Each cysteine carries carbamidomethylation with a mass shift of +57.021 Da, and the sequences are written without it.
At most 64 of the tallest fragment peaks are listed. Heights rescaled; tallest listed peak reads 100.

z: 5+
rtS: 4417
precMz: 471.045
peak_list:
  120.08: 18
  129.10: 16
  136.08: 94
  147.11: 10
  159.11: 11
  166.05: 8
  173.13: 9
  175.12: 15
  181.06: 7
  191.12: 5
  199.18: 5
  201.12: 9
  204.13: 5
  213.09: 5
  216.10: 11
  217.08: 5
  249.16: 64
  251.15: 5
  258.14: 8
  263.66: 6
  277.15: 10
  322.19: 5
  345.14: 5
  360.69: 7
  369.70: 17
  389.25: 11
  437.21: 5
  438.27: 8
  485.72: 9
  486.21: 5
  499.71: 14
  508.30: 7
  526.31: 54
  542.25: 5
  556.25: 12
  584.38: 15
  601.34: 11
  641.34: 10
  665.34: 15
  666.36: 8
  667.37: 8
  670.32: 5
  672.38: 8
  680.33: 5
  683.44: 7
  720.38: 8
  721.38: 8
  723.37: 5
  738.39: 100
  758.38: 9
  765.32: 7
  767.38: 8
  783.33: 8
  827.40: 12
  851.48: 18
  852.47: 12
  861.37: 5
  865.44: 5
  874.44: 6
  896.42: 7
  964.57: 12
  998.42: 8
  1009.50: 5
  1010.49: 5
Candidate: LYISQESDKDAHLIPDHTIR
Estimated confidence: 90%
Competing matches: none close
Modifications: none; Molecular formula: C103H163N29O34; Calculated mass: 2350.1917 Da; Cleavages seen: 8 of 19; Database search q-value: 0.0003; Protein match: Phosphatidylinositol 4-kinase alpha (PI4KA, P42356); Residues: 599-618; Species: Homo sapiens; Precursor neutral mass: 2350.189 Da
Identified fragments: Y immonium 136.08, internal-IS-CO 173.13, y1+ 175.12, internal-IS 201.12, internal-PD 213.09, internal-SQ 216.10, internal-ES 217.08, a2+ 249.16, internal-HL 251.15, y4++ 263.66, b2+ 277.15, y8+++ 322.19, internal-SQE 345.14, y6-H2O++ 360.69, y6++ 369.70, y3+ 389.25, y4-H2O+ 508.30, y4+ 526.31, y5+ 641.34, y6-H2O+ 720.38, y6-NH3+ 721.38, y6+ 738.39, y7+ 851.48, y15-NH3++ 865.44, y8+ 964.57

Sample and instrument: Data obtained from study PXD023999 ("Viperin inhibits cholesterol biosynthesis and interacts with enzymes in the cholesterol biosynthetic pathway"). Sample origin: Homo sapiens. enzyme=trypsin. Mass spectrometer Orbitrap Fusion, fragmentation HCD.